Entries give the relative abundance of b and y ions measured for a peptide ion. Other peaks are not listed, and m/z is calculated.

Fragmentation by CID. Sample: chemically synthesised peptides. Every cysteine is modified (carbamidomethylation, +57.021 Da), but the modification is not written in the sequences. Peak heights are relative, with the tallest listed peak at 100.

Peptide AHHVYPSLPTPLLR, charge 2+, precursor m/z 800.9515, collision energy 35
<peaks>
Mz 792.379 i 100 id b7
Mz 696.904 i 88 id y12^2
Mz 993.609 i 61 id y9
Mz 1156.672 i 46 id y10
Mz 608.294 i 30 id b5
Mz 1255.741 i 16 id y11
Mz 445.231 i 14 id b4
Mz 765.433 i 12 id y13^2
Mz 657.354 i 10 id b12^2
Mz 346.162 i 6 id b3
Mz 1392.800 i 6 id y12
Mz 1426.784 i 6 id b13
Mz 498.340 i 5 id y4
Mz 905.463 i 5 id b8
Mz 599.388 i 5 id y5
Mz 578.840 i 4 id y10^2
Mz 628.374 i 4 id y11^2
Mz 705.347 i 4 id b6
Mz 896.556 i 3 id y8
Mz 401.287 i 3 id y3
Mz 1103.563 i 3 id b10
Mz 1313.700 i 2 id b12
Mz 497.308 i 2 id y9^2
Mz 1002.516 i 2 id b9
Mz 552.285 i 2 id b10^2
Mz 453.235 i 2 id b8^2
Mz 288.203 i 2 id y2
Mz 405.266 i 2 id y7^2
Mz 809.524 i 1 id y7
Mz 1200.616 i 1 id b11
</peaks>

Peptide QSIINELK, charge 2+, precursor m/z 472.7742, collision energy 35
<peaks>
Mz 503.282 i 100 id y4
Mz 616.366 i 45 id y5
Mz 389.239 i 19 id y3
Mz 260.197 i 19 id y2
Mz 729.451 i 12 id y6
Mz 365.229 i 7 id y6^2
Mz 685.352 i 6 id b6
Mz 147.113 i 4 id y1
Mz 216.098 i 4 id b2
Mz 329.182 i 3 id b3
Mz 442.266 i 2 id b4
Mz 798.436 i 2 id b7
Mz 816.483 i 2 id y7
Mz 308.687 i 1 id y5^2
Mz 556.309 i 1 id b5
</peaks>

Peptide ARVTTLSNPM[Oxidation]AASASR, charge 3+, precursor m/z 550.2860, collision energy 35
<peaks>
Mz 403.695 i 100 id y8^2
Mz 843.468 i 33 id b8
Mz 529.309 i 14 id b5
Mz 562.294 i 12 id y6
Mz 806.383 i 11 id y8
Mz 491.257 i 10 id y5
Mz 420.220 i 9 id y4
Mz 544.282 i 8 id b10^2
Mz 579.800 i 8 id b11^2
Mz 460.716 i 6 id y9^2
Mz 615.319 i 6 id b12^2
Mz 642.393 i 5 id b6
Mz 711.356 i 4 id y14^2
Mz 729.425 i 4 id b7
Mz 504.232 i 3 id y10^2
Mz 333.188 i 3 id y3
Mz 470.764 i 3 id b9^2
Mz 694.354 i 3 id b14^2
Mz 709.330 i 3 id y7
Mz 422.238 i 2 id b8^2
Mz 658.835 i 2 id b13^2
Mz 737.870 i 2 id b15^2
Mz 262.151 i 2 id y2
Mz 321.700 i 1 id b6^2
Mz 428.262 i 1 id b4
Mz 611.298 i 1 id y12^2
Mz 365.216 i 1 id b7^2
Mz 661.822 i 1 id y13^2
Mz 920.425 i 1 id y9
Mz 560.774 i 1 id y11^2
Mz 228.146 i 1 id b2
Mz 175.119 i 1 id y1
Mz 355.169 i 1 id y7^2
Mz 1007.457 i 1 id y10
Mz 246.132 i 1 id y5^2
Mz 327.214 i 1 id b3
Mz 789.407 i 1 id y15^2
Mz 940.521 i 1 id b9
Mz 210.614 i 1 id y4^2
Mz 167.098 i 1 id y3^2
Mz 265.158 i 1 id b5^2
Mz 1087.556 i 1 id b10
Mz 1221.589 i 1 id y12
</peaks>

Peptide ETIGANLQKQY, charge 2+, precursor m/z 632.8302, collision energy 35
<peaks>
Mz 438.235 i 100 id y3
Mz 542.293 i 81 id b10^2
Mz 955.521 i 58 id b9
Mz 793.420 i 52 id y6
Mz 921.479 i 51 id y8
Mz 517.785 i 43 id y9^2
Mz 566.293 i 42 id y4
Mz 827.426 i 36 id b8
Mz 310.140 i 36 id y2
Mz 568.309 i 28 id y10^2
Mz 679.377 i 25 id y5
Mz 1083.579 i 16 id b10
Mz 699.367 i 16 id b7
Mz 864.457 i 12 id y7
Mz 586.283 i 10 id b6
Mz 1034.563 i 10 id y9
Mz 461.243 i 7 id y8^2
Mz 472.240 i 7 id b5
Mz 182.081 i 5 id y1
Mz 231.098 i 5 id b2
Mz 344.182 i 3 id b3
Mz 401.203 i 3 id b4
Mz 1135.611 i 1 id y10
Mz 340.192 i 1 id y5^2
Mz 397.214 i 1 id y6^2
</peaks>

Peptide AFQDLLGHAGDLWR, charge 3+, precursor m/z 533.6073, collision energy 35
<peaks>
Mz 690.855 i 100 id y12^2
Mz 626.825 i 24 id y11^2
Mz 456.228 i 23 id y8^2
Mz 512.770 i 17 id y9^2
Mz 219.113 i 11 id b2
Mz 569.312 i 7 id y10^2
Mz 688.366 i 6 id b6
Mz 347.171 i 4 id b3
Mz 427.717 i 3 id y7^2
Mz 575.282 i 3 id b5
Mz 441.727 i 3 id b8^2
Mz 477.246 i 3 id b9^2
Mz 462.198 i 2 id b4
Mz 764.389 i 2 id y13^2
Mz 646.331 i 2 id y5
Mz 474.282 i 2 id y3
Mz 717.368 i 2 id y6
Mz 619.812 i 2 id b12^2
Mz 563.270 i 1 id b11^2
Mz 361.198 i 1 id y2
Mz 589.309 i 1 id y4
Mz 295.158 i 1 id y4^2
Mz 175.119 i 1 id y1
Mz 359.188 i 1 id y6^2
Mz 745.388 i 1 id b7
Mz 712.852 i 1 id b13^2
Mz 911.448 i 1 id y8
Mz 953.484 i 1 id b9
Mz 854.427 i 1 id y7
Mz 181.103 i 1 id y2^2
Mz 1024.532 i 1 id y9
Mz 882.447 i 1 id b8
Mz 1238.616 i 1 id b12
Mz 1125.532 i 1 id b11
</peaks>

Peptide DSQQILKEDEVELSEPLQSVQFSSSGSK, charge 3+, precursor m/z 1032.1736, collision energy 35
<peaks>
Mz 1351.685 i 100 id y13
Mz 676.346 i 52 id y13^2
Mz 1013.490 i 49 id y10
Mz 827.389 i 31 id y8
Mz 764.380 i 30 id b13^2
Mz 707.838 i 30 id b12^2
Mz 699.331 i 29 id y7
Mz 1743.828 i 26 id b15
Mz 1198.595 i 26 id b21^2
Mz 1272.129 i 25 id b22^2
Mz 1134.566 i 20 id b20^2
Mz 926.458 i 19 id y9
Mz 1141.537 i 19 id y21^2
Mz 1141.548 i 19 id y11
Mz 1285.627 i 17 id b11
Mz 807.896 i 16 id b14^2
Mz 1085.031 i 15 id b19^2
Mz 552.262 i 14 id y6
Mz 872.418 i 14 id b15^2
Mz 1414.670 i 14 id b12
Mz 977.486 i 14 id b17^2
Mz 1315.645 i 12 id b23^2
Mz 1527.754 i 12 id b13
Mz 1359.161 i 11 id b24^2
Mz 1402.677 i 10 id b25^2
Mz 840.926 i 9 id y16^2
Mz 1567.760 i 9 id y15
Mz 905.447 i 9 id y17^2
Mz 1474.704 i 9 id b27^2
Mz 1480.728 i 9 id y14
Mz 784.384 i 9 id y15^2
Mz 740.868 i 8 id y14^2
Mz 1186.559 i 8 id b10
Mz 1614.786 i 8 id b14
Mz 465.230 i 7 id y5
Mz 643.317 i 7 id b11^2
Mz 685.352 i 7 id b6
Mz 572.267 i 6 id b5
Mz 942.489 i 6 id b8
Mz 1205.585 i 6 id y22^2
Mz 1431.188 i 6 id b26^2
Mz 1254.632 i 5 id y12
Mz 1041.516 i 5 id b18^2
Mz 593.783 i 5 id b10^2
Mz 627.820 i 5 id y12^2
Mz 954.981 i 4 id y18^2
Mz 378.198 i 4 id y4
Mz 1680.844 i 3 id y16
Mz 1382.698 i 3 id y25^2
Mz 1057.516 i 3 id b9
Mz 920.944 i 3 id b16^2
Mz 813.446 i 2 id b7
Mz 459.183 i 2 id b4
Mz 529.262 i 2 id b9^2
Mz 414.198 i 2 id y8^2
Mz 571.278 i 2 id y11^2
Mz 507.249 i 2 id y10^2
Mz 407.227 i 1 id b7^2
Mz 1446.727 i 1 id y26^2
Mz 1809.886 i 1 id y17
Mz 1953.965 i 1 id b17
Mz 1908.955 i 1 id y18
Mz 1840.881 i 1 id b16
</peaks>

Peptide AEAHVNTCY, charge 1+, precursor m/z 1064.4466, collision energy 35
<peaks>
Mz 864.367 i 100 id y7
Mz 508.251 i 98 id b5
Mz 883.373 i 73 id b8
Mz 793.330 i 54 id y6
Mz 723.342 i 48 id b7
Mz 622.294 i 48 id b6
Mz 409.183 i 32 id b4
Mz 656.271 i 10 id y5
Mz 557.202 i 5 id y4
Mz 993.409 i 2 id y8
Mz 443.159 i 2 id y3
Mz 342.112 i 1 id y2
</peaks>

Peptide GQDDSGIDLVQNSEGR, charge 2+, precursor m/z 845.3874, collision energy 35
<peaks>
Mz 690.317 i 100 id y6
Mz 1017.496 i 90 id y9
Mz 789.385 i 58 id y7
Mz 1000.458 i 43 id b10
Mz 562.258 i 37 id y5
Mz 902.469 i 34 id y8
Mz 673.279 i 32 id b7
Mz 1187.601 i 23 id y11
Mz 901.390 i 21 id b9
Mz 1274.634 i 18 id y12
Mz 1128.517 i 15 id b11
Mz 448.215 i 15 id y4
Mz 788.306 i 14 id b8
Mz 1130.580 i 11 id y10
Mz 1504.687 i 8 id y14
Mz 1242.560 i 8 id b12
Mz 752.847 i 7 id y14^2
Mz 1458.634 i 6 id b14
Mz 1389.661 i 6 id y13
Mz 361.183 i 5 id y3
Mz 416.141 i 4 id b4
Mz 503.173 i 4 id b5
Mz 1329.592 i 3 id b13
Mz 560.195 i 3 id b6
Mz 695.334 i 2 id y13^2
Mz 1515.656 i 2 id b15
Mz 301.114 i 2 id b3
Mz 594.304 i 1 id y11^2
Mz 509.252 i 1 id y9^2
</peaks>

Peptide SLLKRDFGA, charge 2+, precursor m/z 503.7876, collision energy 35
<peaks>
Mz 403.730 i 100 id y7^2
Mz 693.368 i 54 id y6
Mz 806.452 i 49 id y7
Mz 565.273 i 31 id y5
Mz 713.430 i 26 id b6
Mz 459.264 i 26 id b8^2
Mz 201.123 i 21 id b2
Mz 460.272 i 16 id y8^2
Mz 294.145 i 10 id y3
Mz 430.753 i 9 id b7^2
Mz 347.188 i 8 id y6^2
Mz 357.219 i 6 id b6^2
Mz 598.404 i 4 id b5
Mz 314.207 i 4 id b3
Mz 860.499 i 2 id b7
Mz 409.172 i 2 id y4
Mz 917.520 i 1 id b8
Mz 147.076 i 1 id y2
Mz 299.705 i 1 id b5^2
Mz 919.536 i 1 id y8
Mz 283.140 i 1 id y5^2
</peaks>

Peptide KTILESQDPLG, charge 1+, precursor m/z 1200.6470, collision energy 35
<peaks>
Mz 915.478 i 100 id b8
Mz 1125.615 i 19 id b10
Mz 800.451 i 8 id b7
Mz 585.361 i 7 id b5
Mz 672.393 i 3 id b6
Mz 858.420 i 2 id y8
Mz 1012.531 i 1 id b9
Mz 456.318 i 1 id b4
Mz 745.336 i 1 id y7
Mz 1072.552 i 1 id y10
Mz 971.504 i 1 id y9
Mz 616.294 i 1 id y6
Mz 401.203 i 1 id y4
Mz 529.262 i 1 id y5
Mz 343.234 i 1 id b3
</peaks>

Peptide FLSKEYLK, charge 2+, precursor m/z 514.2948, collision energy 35
<peaks>
Mz 767.430 i 100 id y6
Mz 768.393 i 33 id b6
Mz 881.477 i 21 id b7
Mz 384.219 i 13 id y6^2
Mz 261.160 i 13 id b2
Mz 440.761 i 12 id y7^2
Mz 423.260 i 8 id y3
Mz 680.398 i 7 id y5
Mz 552.303 i 6 id y4
Mz 605.329 i 5 id b5
Mz 880.514 i 4 id y7
Mz 348.192 i 2 id b3
Mz 260.197 i 2 id y2
Mz 441.242 i 2 id b7^2
Mz 476.287 i 1 id b4
Mz 147.113 i 1 id y1
Mz 340.703 i 1 id y5^2
Mz 303.168 i 1 id b5^2
</peaks>

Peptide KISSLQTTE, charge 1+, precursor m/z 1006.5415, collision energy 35
<peaks>
Mz 859.488 i 100 id b8
Mz 758.441 i 54 id b7
Mz 657.393 i 51 id b6
Mz 529.334 i 25 id b5
Mz 416.250 i 13 id b4
Mz 878.447 i 12 id y8
Mz 765.362 i 10 id y7
Mz 678.330 i 5 id y6
Mz 478.214 i 5 id y4
Mz 329.218 i 3 id b3
Mz 591.298 i 2 id y5
Mz 350.156 i 1 id y3
</peaks>

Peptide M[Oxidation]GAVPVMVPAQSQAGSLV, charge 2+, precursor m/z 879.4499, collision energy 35
<peaks>
Mz 801.400 i 100 id b8
Mz 957.500 i 90 id y10
Mz 1383.676 i 27 id b14
Mz 1383.730 i 27 id y14
Mz 1056.568 i 13 id y11
Mz 1187.609 i 11 id y12
Mz 702.331 i 11 id b7
Mz 375.170 i 7 id b4
Mz 375.224 i 7 id y4
Mz 1097.548 i 7 id b11
Mz 571.291 i 6 id b6
Mz 661.352 i 4 id y7
Mz 789.410 i 4 id y8
Mz 1312.639 i 3 id b13
Mz 969.490 i 3 id b10
Mz 1482.798 i 2 id y15
Mz 1184.580 i 2 id b12
Mz 574.320 i 1 id y6
Mz 276.101 i 1 id b3
Mz 1527.729 i 1 id b16
Mz 446.261 i 1 id y5
Mz 1440.697 i 1 id b15
Mz 472.222 i 1 id b5
Mz 898.453 i 1 id b9
Mz 1286.677 i 1 id y13
Mz 318.202 i 1 id y3
Mz 1610.857 i 1 id y17
</peaks>